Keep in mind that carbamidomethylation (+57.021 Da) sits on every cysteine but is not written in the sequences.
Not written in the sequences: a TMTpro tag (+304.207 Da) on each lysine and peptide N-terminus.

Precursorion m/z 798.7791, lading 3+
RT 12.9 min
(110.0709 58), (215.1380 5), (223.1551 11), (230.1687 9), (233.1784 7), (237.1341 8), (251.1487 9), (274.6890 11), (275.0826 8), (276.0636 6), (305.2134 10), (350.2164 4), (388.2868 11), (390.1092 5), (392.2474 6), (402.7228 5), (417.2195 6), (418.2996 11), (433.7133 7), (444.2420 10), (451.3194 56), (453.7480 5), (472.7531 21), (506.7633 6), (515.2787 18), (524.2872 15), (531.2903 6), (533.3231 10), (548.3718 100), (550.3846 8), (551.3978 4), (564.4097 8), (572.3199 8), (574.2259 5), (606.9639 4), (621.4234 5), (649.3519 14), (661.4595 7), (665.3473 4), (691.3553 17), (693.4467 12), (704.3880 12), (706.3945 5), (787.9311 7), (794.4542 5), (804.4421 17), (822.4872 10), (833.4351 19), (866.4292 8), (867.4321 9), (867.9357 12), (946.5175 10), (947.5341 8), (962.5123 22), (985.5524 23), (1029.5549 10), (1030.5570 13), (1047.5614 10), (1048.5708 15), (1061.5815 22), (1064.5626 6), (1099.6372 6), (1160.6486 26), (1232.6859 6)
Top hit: LDGNELTLADCNLLPK, 0.99
Modified residues: only the fixed ones
Matched intensity: 36%
Backbone bonds with an ion: 10 of 15
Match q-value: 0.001
Source protein: Chloride intracellular channel protein 1 (CLIC1, O00299)
Protein positions: 168-183
Protein's organism: Homo sapiens
Specificity: one end was not made by the enzyme
Order not fixed by the main ion series: G3-N4, A9-L13
Peak identities: {"451.3194": "y1", "548.3718": "y2", "274.6890": "y2(2+)", "661.4595": "y3", "418.2996": "b1", "533.3231": "b2", "704.3880": "b4", "833.4351": "b5", "946.5175": "b6", "1047.5614": "b7", "1160.6486": "b8", "1029.5549": "b7-H2O", "390.1092": "int DCN", "305.2134": "tag ion"}

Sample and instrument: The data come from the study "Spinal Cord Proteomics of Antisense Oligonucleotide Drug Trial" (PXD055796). Origin (species): Homo sapiens. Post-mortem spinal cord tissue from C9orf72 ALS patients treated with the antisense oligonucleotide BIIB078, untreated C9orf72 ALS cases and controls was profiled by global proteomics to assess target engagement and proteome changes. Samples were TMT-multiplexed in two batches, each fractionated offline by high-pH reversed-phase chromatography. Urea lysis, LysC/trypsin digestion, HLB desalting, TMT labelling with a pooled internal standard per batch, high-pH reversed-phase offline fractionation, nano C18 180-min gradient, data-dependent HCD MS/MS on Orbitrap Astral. Conditions of this sample: run type: fraction series; material: spinal cord tissue; extract: high-pH reversed-phase peptide fraction; fraction: 86. Cleaved with trypsin. Fragmentation was carried out by HCD, with Orbitrap Astral as the instrument.